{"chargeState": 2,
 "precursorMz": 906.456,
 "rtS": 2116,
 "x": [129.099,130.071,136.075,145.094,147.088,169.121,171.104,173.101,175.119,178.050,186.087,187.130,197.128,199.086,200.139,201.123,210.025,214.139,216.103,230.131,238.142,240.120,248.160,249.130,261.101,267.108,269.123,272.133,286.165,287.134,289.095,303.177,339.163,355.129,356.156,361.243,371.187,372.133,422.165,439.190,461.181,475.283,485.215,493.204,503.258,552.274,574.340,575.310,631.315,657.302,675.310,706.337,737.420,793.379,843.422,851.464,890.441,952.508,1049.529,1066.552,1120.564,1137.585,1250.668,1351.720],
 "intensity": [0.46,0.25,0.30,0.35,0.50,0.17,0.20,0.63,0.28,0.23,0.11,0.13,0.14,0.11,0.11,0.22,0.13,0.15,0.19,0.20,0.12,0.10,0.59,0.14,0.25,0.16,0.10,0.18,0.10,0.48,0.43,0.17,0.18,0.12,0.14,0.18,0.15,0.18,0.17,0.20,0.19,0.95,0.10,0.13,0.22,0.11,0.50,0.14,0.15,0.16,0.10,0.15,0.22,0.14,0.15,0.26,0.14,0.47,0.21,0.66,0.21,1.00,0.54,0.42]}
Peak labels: imm Y (136.08), internal AN (186.09), y2+ (248.16), internal NC[Propionamide]-CO (261.10), b3-H2O+ (269.12), b3+ (287.13), internal NC[Propionamide] (289.10), y3+ (361.24), b4+ (461.18), y4+ (475.28), internal NTNY (493.20), b6-H2O+ (657.30), b6+ (675.31), y6+ (737.42), y7+ (851.46), y8+ (952.51), y9-NH3+ (1049.53), y9+ (1066.55), y10-NH3+ (1120.56), y10+ (1137.59), y11+ (1250.67), y12+ (1351.72)
Suggested sequence: TANC[Propionamide]TLANTNYVNITK
Confidence in the match: 0.90
Elemental formula: C76H126N22O27S
Monoisotopic mass: 1810.8883 Da
Matched intensity: 49%
Organism: Mus musculus
Precursor neutral mass: 1810.897 Da
Residues whose order the peaks leave open: T1-N3, Y11-V12, T15-K16

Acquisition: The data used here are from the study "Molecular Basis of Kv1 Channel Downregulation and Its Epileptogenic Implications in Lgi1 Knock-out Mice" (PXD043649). The sample was prepared from Mus musculus. The sample: extract: anti-Kv1.2 immunoprecipitate (CHAPS-solubilised). Enzyme used for proteolysis: trypsin. Note that the instrument was Q Exactive.